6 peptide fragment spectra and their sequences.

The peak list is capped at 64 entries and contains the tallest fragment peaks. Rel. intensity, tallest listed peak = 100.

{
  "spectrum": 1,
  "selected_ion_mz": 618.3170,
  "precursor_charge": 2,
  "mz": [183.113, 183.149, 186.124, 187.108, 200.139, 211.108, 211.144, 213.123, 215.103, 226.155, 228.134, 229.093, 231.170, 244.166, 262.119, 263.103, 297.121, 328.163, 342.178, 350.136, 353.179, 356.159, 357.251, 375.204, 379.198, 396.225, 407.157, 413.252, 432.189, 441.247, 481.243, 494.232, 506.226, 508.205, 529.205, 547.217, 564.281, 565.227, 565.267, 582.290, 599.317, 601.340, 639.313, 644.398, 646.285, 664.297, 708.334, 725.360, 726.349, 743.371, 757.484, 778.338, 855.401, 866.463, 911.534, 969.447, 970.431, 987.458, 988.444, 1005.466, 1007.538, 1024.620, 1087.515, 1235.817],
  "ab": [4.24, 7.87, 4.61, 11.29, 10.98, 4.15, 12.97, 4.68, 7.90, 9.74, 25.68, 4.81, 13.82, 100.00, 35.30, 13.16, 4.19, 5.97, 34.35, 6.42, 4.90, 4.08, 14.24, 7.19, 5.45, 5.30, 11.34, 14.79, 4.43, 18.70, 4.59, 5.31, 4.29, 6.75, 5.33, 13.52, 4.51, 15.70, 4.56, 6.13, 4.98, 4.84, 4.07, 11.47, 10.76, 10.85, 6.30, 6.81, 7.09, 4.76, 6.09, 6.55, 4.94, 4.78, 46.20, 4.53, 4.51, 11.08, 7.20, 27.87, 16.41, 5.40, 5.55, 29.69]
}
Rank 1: LNNVGTGSFDVL, probability 0.98
Annotation: 231.17 is y2 | 228.13 is b2 | 342.18 is b3 | 441.25 is b4 | 599.32 is b6 | 743.37 is b8 | 1005.47 is b10 | 211.11 is b2-NH3 | 481.24 is b5-NH3 | 582.29 is b6-NH3 | 639.31 is b7-NH3 | 725.36 is b8-H2O | 726.35 is b8-NH3 | 987.46 is b10-H2O | 988.44 is b10-NH3 | 1087.52 is b11-NH3 | 200.14 is a2 | 413.25 is a4 | 328.16 is internal-NNV | 350.14 is internal-SFD | 407.16 is internal-GSFD

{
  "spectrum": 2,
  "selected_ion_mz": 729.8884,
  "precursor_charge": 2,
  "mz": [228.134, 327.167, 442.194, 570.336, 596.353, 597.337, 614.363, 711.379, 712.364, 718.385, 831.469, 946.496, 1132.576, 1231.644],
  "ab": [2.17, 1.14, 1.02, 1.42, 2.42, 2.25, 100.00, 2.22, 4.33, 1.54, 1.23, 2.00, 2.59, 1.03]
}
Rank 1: LNVWDLGGQTSIR, probability 0.90
Annotation: 718.39 is y7 | 831.47 is y8 | 946.50 is y9 | 1132.58 is y10 | 1231.64 is y11 | 228.13 is b2

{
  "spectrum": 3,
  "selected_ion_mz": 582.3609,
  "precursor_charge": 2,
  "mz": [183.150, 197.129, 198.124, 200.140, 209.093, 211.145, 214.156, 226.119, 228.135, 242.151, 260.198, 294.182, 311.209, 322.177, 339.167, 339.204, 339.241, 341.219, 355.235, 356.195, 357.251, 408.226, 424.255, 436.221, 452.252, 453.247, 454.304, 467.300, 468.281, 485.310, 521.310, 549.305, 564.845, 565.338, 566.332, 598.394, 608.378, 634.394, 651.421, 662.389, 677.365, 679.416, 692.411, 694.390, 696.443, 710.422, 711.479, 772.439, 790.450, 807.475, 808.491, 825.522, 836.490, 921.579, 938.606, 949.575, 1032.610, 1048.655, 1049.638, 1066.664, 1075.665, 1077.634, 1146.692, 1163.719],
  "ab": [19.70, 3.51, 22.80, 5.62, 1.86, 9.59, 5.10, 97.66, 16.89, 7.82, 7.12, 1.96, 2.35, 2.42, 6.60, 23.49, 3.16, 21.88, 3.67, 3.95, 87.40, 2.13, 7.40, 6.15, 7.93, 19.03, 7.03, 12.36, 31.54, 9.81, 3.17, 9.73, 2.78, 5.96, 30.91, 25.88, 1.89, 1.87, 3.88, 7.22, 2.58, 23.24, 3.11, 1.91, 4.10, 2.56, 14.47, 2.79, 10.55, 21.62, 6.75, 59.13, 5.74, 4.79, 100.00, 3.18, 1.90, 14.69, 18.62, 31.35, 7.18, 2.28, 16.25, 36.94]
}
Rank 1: PQINILQPIK, probability 0.99
Annotation: 260.20 is y2 | 357.25 is y3 | 485.31 is y4 | 598.39 is y5 | 711.48 is y6 | 825.52 is y7 | 938.61 is y8 | 1066.66 is y9 | 226.12 is b2 | 339.20 is b3 | 453.25 is b4 | 566.33 is b5 | 679.42 is b6 | 807.48 is b7 | 339.24 is y3-H2O | 467.30 is y4-H2O | 468.28 is y4-NH3 | 808.49 is y7-NH3 | 921.58 is y8-NH3 | 1049.64 is y9-NH3 | 209.09 is b2-NH3 | 322.18 is b3-NH3 | 436.22 is b4-NH3 | 549.31 is b5-NH3 | 662.39 is b6-NH3 | 790.45 is b7-NH3 | 198.12 is a2 | 311.21 is a3 | 651.42 is a6 | 1163.72 is prec | 183.15 is internal-PI-CO | 200.14 is internal-IN-CO | 211.15 is internal-PI | 214.16 is internal-QI-CO | 228.14 is internal-IN | 242.15 is internal-QI | 341.22 is internal-INI | 355.24 is internal-ILQ | 356.20 is internal-QIN | 454.30 is internal-INIL

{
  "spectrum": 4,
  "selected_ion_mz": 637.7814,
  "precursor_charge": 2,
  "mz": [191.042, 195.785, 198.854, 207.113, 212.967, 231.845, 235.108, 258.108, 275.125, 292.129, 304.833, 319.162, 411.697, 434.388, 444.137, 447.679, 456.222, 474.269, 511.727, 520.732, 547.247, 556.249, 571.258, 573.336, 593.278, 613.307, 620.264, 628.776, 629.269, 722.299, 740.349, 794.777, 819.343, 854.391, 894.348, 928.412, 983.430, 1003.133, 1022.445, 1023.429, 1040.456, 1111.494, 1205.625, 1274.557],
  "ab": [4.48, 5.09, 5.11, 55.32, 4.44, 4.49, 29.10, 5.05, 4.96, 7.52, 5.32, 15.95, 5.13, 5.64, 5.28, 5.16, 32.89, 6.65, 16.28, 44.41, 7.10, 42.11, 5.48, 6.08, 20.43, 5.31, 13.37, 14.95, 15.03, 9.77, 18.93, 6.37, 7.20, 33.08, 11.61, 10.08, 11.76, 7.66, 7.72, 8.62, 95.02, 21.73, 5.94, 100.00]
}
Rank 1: YAGENFHHGDK, probability 0.99
Annotation: 319.16 is y3 | 456.22 is y4 | 593.28 is y5 | 740.35 is y6 | 854.39 is y7 | 983.43 is y8 | 1040.46 is y9 | 520.73 is y9++ | 1111.49 is y10 | 556.25 is y10++ | 235.11 is b2 | 292.13 is b3 | 819.34 is b7 | 1022.45 is y9-H2O | 1023.43 is y9-NH3 | 511.73 is y9-H2O++ | 547.25 is y10-H2O++ | 207.11 is a2 | 628.78 is prec-H2O++ | 629.27 is prec-NH3++ | 1274.56 is prec | 258.11 is internal-AGE | 275.13 is internal-HH

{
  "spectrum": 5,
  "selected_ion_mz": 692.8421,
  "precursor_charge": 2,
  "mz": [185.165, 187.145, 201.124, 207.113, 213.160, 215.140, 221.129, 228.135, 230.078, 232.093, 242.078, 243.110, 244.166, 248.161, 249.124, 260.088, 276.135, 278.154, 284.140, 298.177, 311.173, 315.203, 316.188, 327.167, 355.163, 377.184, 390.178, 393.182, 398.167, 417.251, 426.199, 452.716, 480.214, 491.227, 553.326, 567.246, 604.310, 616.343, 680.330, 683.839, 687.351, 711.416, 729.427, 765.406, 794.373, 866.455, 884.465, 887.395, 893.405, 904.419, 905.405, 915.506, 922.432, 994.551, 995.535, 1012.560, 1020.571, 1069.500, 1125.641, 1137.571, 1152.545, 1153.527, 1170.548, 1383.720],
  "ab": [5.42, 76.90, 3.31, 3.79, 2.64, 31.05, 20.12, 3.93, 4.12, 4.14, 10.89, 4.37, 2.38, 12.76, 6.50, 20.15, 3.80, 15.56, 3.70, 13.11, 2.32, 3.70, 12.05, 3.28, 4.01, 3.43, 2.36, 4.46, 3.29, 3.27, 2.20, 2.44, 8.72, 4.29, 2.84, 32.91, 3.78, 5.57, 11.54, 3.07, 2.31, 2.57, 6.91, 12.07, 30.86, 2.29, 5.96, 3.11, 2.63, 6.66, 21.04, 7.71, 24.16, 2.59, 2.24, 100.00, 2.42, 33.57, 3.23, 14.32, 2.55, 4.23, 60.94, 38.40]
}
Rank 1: TLTFQNISSDMK, probability 0.99
Annotation: 278.15 is y2 | 393.18 is y3 | 480.21 is y4 | 567.25 is y5 | 680.33 is y6 | 794.37 is y7 | 922.43 is y8 | 1069.50 is y9 | 1170.55 is y10 | 215.14 is b2 | 316.19 is b3 | 904.42 is y8-H2O | 905.41 is y8-NH3 | 452.72 is y8-H2O++ | 1152.55 is y10-H2O | 1153.53 is y10-NH3 | 298.18 is b3-H2O | 687.35 is b6-H2O | 187.15 is a2 | 683.84 is prec-H2O++ | 201.12 is internal-IS | 221.13 is internal-TF-CO | 228.14 is internal-NI | 243.11 is internal-QN | 249.12 is internal-TF | 276.14 is internal-FQ | 377.18 is internal-TFQ | 390.18 is internal-FQN | 491.23 is internal-TFQN

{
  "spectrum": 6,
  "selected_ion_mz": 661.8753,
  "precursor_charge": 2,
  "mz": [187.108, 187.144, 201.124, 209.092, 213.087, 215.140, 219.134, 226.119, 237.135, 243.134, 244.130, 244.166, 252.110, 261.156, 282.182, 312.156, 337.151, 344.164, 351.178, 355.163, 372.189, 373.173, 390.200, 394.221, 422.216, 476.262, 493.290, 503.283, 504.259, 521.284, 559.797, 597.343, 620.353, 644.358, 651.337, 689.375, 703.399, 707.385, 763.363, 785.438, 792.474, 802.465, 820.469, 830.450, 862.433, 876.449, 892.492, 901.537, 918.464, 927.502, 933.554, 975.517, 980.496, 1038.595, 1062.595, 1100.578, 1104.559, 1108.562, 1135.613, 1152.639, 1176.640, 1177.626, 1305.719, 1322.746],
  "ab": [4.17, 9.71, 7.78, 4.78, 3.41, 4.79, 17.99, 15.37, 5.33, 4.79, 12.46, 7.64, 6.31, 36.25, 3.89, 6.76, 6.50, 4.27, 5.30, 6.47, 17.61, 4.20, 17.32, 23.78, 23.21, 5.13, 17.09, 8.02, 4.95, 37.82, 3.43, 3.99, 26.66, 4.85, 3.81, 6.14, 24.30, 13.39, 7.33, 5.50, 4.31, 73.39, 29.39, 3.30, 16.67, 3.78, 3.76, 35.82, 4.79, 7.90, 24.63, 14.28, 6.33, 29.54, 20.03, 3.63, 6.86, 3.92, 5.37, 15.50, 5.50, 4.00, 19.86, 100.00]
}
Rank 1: GLNHVVSLIENK, probability 0.99
Annotation: 261.16 is y2 | 390.20 is y3 | 503.28 is y4 | 703.40 is y6 | 802.47 is y7 | 901.54 is y8 | 1038.60 is y9 | 1152.64 is y10 | 422.22 is b4 | 521.28 is b5 | 620.35 is b6 | 707.39 is b7 | 820.47 is b8 | 933.55 is b9 | 1062.60 is b10 | 1176.64 is b11 | 244.13 is y2-NH3 | 372.19 is y3-H2O | 373.17 is y3-NH3 | 785.44 is y7-NH3 | 1135.61 is y10-NH3 | 504.26 is b5-NH3 | 689.38 is b7-H2O | 394.22 is a4 | 493.29 is a5 | 792.47 is a8 | 1322.75 is prec | 187.11 is internal-VS | 201.12 is internal-SL | 215.14 is internal-IE-CO | 237.14 is internal-HV | 243.13 is internal-IE | 252.11 is internal-NH | 351.18 is internal-NHV

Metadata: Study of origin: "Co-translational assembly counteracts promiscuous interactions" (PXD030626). Taxon: Saccharomyces cerevisiae. The enzyme used for digestion was trypsin. Data acquired on Orbitrap Fusion Lumos. Fragment peaks have been charge-reduced to 1+ wherever their charge could be determined.